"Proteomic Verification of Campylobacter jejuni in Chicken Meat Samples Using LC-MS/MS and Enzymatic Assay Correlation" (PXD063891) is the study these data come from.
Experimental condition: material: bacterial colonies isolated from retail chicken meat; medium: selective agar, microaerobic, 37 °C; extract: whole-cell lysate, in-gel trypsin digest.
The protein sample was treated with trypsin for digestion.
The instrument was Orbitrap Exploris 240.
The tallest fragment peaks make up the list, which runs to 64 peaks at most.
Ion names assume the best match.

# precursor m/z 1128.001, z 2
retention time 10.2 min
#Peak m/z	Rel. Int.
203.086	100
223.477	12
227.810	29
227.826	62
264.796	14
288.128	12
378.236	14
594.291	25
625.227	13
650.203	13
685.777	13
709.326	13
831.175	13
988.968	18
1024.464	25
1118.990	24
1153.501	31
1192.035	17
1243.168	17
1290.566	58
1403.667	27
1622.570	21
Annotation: 594.291 = y6+ | 709.326 = y7+ | 1024.464 = y10+ | 1153.501 = y11+ | 1290.566 = y12+ | 1403.667 = y13+ | 988.968 = y19++ | 625.227 = b6+ | 1118.990 = parent-H2O++
Likeliest peptide: YDGASMVQLHETVDDGTGTMK
Confidence: fairly high, 90%
Lower-ranked matches: nothing close
Modifications: none
Matched intensity: 41%
Precursor neutral mass: 2253.987 Da
Residues whose order the peaks leave open: Y1-D2, G3-M6, V7-Q8, T12-D14, G16-K21